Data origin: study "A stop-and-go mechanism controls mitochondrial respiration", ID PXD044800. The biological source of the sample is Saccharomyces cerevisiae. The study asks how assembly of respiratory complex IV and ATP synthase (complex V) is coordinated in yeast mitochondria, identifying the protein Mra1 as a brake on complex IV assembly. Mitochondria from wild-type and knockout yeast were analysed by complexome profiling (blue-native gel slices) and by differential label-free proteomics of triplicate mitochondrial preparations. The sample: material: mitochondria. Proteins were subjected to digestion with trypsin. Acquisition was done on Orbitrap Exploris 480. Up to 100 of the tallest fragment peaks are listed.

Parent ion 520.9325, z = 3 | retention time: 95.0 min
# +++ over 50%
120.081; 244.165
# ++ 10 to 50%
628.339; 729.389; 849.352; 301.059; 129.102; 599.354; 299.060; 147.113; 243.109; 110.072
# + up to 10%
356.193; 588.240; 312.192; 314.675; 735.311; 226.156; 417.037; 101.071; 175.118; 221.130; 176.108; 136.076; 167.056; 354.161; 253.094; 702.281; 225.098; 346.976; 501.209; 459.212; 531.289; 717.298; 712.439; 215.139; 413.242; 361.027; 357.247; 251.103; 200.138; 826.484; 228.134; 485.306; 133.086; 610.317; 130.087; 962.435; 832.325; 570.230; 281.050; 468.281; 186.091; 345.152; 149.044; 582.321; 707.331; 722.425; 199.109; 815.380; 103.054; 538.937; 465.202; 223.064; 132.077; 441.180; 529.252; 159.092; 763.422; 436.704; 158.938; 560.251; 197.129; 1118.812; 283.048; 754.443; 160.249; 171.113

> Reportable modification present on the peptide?
No, nothing to report.

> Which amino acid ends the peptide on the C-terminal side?
Lysine, i.e. K.

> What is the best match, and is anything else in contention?
FTDHSFNLNQIPK
Probability correct: 99%

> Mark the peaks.
101.071 -> Imm-Q, 110.072 -> Imm-H, 120.081 -> Imm-F, 129.102 -> y1-H2O, 130.087 -> y1-NH3, 147.113 -> y1, 200.138 -> internal NL-CO, 221.130 -> a2, 225.098 -> internal HS, 226.156 -> y2-H2O, 228.134 -> internal NL, 243.109 -> internal NQ, 244.165 -> y2, 251.103 -> b4^2, 253.094 -> internal DH, 356.193 -> internal LNQ, 357.247 -> y3, 468.281 -> y4-NH3, 485.306 -> y4, 501.209 -> b4, 570.230 -> b5-H2O, 582.321 -> y5-NH3, 588.240 -> b5, 599.354 -> y5, 712.439 -> y6, 717.298 -> b6-H2O, 735.311 -> b6, 826.484 -> y7, 832.325 -> b7-NH3, 849.352 -> b7, 962.435 -> b8